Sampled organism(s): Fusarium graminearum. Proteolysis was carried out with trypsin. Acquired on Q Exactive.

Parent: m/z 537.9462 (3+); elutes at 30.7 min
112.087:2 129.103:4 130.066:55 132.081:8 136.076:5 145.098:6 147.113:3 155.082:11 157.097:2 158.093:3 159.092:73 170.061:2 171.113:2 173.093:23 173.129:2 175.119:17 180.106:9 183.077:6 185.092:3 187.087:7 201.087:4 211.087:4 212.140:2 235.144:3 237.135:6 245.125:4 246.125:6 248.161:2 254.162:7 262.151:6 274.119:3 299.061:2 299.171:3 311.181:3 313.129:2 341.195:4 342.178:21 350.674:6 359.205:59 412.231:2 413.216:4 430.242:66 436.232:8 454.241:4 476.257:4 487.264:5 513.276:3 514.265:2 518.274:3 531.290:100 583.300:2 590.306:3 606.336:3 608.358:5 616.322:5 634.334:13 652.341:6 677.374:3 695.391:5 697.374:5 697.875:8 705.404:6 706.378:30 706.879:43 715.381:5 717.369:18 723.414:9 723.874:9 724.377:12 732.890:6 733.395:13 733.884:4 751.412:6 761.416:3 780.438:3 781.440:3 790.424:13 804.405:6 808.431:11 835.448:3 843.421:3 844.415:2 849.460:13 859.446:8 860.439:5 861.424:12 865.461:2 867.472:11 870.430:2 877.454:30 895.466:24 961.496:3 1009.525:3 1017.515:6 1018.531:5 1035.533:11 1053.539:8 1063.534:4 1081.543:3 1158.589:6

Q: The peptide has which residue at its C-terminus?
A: R = arginine.

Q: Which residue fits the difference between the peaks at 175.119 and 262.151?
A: The spacing comes out at 87.032. That corresponds to serine (S), residue mass 87.032.

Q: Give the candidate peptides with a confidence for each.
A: EAPRPTVGSWTAPSR
Confidence: 99%
Lower-ranked matches: none

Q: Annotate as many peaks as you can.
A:
y5 531.290
imm. W 159.092
y4 430.242
y3 359.205
y13 2+ isotope 706.879
b9-H2O 877.454
y13 2+ 706.378
b9 895.466
a2 173.093
y3-NH3 342.178
y6 717.369
y1 175.119
b7-H2O 733.395
b6-H2O 634.334
b8-H2O 790.424
y8 861.424
b8 808.431
a9 867.472
y3 2+ 180.106
a7 723.414
y13-H2O 2+ isotope 697.875
b4-H2O 436.232
int(PR) 254.162
b7 751.412
y11 1158.589
int(SW-CO) 246.125
y14-H2O 2+ 732.890
b2-H2O 183.077
y2 262.151
y7 804.405
y6-NH3 2+ 350.674
b6 652.341
y13-H2O 2+ 697.374
b2 201.087
y3-H2O 341.195
y4-NH3 413.216
int(VG-CO) 129.103
b10-H2O 1063.534
b4 454.241
y2-NH3 245.125
b10 1081.543
int(PS) 185.092
int(SW) 274.119
y5-H2O 513.276
a8 780.438
y1-NH3 158.093
y5-NH3 514.265
int(VG) 157.097
imm. R-NH3 112.087
y4-H2O 412.231

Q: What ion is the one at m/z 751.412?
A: The signal at m/z 751.412 is annotated b7: the first 7 residues (EAPRPTV), charge 1+.

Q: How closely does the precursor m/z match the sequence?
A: Theory gives m/z 537.9461; the error is then +0.2 ppm.

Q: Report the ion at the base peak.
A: At m/z 531.290: y5, corresponding to the last 5 residues (TAPSR), charge 1+.

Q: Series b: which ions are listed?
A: b2, b4, b6, b7, b8, b9 and b10.